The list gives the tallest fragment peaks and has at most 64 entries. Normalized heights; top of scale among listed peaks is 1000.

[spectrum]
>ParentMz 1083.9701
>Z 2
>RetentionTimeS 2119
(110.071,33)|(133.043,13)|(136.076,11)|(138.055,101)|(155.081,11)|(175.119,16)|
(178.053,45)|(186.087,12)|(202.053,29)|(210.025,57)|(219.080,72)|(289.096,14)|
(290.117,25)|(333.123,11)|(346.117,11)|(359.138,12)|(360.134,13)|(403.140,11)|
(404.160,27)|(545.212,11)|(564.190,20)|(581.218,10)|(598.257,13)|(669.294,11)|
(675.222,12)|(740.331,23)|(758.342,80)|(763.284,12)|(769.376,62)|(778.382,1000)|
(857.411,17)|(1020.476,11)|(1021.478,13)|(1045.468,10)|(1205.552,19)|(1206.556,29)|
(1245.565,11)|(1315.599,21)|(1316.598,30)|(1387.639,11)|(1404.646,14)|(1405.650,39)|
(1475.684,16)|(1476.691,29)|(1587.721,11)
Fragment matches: 758.342 (y9), 857.411 (y10 +V), 1020.476 (y11 +Y), 1205.552 (y13 +GQ), 1404.646 (y15 +AQ), 1475.684 (y16 +A), 219.080 (b2 +AM(+15.99)), 290.117 (b3 +A), 404.160 (b4 +N), 564.190 (b5 +C(+57.02)), 763.284 (b7 +QA), 740.331 (y9-18), 1315.599 (y14-18), 1316.598 (y14-17), 155.081 (b2-64), 675.222 (b6-17), 333.123 (int. M(+15.99)AN), 346.117 (int. ANC(+57.02)), 360.134 (int. C(+57.02)QA), 403.140 (int. NC(+57.02)Q), 110.071 (imm. H), 133.043 (imm. C(cam)), 136.076 (imm. Y), 1021.478 (y11 M+1)
Proposed peptide: AM(+15.99)ANC(+57.02)QAAQGQYVHTGSSGAAA [highly likely]
Molecular formula: C86H135N29O33S2
Calculated mass: 2165.9219 Da
Error: +1.8 ppm
Matched intensity: 26%
Source protein: Fructose-bisphosphate aldolase B (Aldob, Q91Y97)
Protein's organism: Mus musculus
Peptide ends: one end was not made by the enzyme
Residues whose order the peaks leave open: A1-M2, A8-Q9, G10-Q11, H14-A22

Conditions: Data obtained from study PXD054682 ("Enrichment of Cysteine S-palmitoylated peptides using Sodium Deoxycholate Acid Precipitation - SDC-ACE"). The study's record names Acyrthosiphon pisum and Mus musculus. The study introduces SDC-ACE, an enrichment method for S-palmitoylated peptides based on their co-precipitation with sodium deoxycholate under acidic conditions. It is applied to mouse brain, to six mouse tissues compared by TMTpro labelling, and to brains of diabetic db/db mice versus wild type. The sample: material: tissue membrane protein fraction (pooled TMT mix of six tissues); tmt channels: kidney, heart, brain, liver, brown adipose tissue, white adipose tissue (2 replicates each), tissue mixture; extract: SDC-ACE enriched de-palmitoylated peptides; method: TMTpro labelling, high pH RP fractionation, Orbitrap Exploris 480, HCD; fraction: high pH fraction 03. Peptides were generated by digestion with trypsin. These are HCD spectra.